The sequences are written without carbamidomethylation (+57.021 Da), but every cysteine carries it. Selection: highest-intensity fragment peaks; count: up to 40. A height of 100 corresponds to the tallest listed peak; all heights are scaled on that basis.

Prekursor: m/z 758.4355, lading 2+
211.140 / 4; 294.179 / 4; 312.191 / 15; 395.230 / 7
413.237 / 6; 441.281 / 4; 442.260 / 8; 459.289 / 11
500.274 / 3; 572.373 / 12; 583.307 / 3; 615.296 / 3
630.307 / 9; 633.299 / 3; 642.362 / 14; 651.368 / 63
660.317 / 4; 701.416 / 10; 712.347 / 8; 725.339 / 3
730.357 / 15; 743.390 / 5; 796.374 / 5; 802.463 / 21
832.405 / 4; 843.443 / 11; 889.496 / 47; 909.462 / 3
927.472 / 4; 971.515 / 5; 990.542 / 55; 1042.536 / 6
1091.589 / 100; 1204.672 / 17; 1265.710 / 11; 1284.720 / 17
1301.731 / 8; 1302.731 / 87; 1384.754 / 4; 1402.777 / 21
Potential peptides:
* ITPITTSTEIQAIK (confidence 0.99)
Mods: none
Molecular formula: C67H118N16O23
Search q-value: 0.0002
Measured neutral mass: 1514.856 Da
Peak labels:
y_10+: 1091.589
y_12++: 651.368
y_9+: 990.542
y_8+: 889.496
y_7+: 802.463
y_13+: 1402.777
y_11+: 1204.672
b_3+: 312.191
y_12-H2O++: 642.362
y_5+: 572.373
y_4+: 459.289
y_6+: 701.416
y_4-NH3+: 442.260
y_12+: 1301.731
internal TPIT: 413.237
y_4-H2O+: 441.281
y_13-H2O+: 1384.754
b_3-H2O+: 294.179

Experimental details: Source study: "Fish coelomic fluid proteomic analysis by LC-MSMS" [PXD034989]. The digestion used trypsin. Spectra were acquired on timsTOF Pro.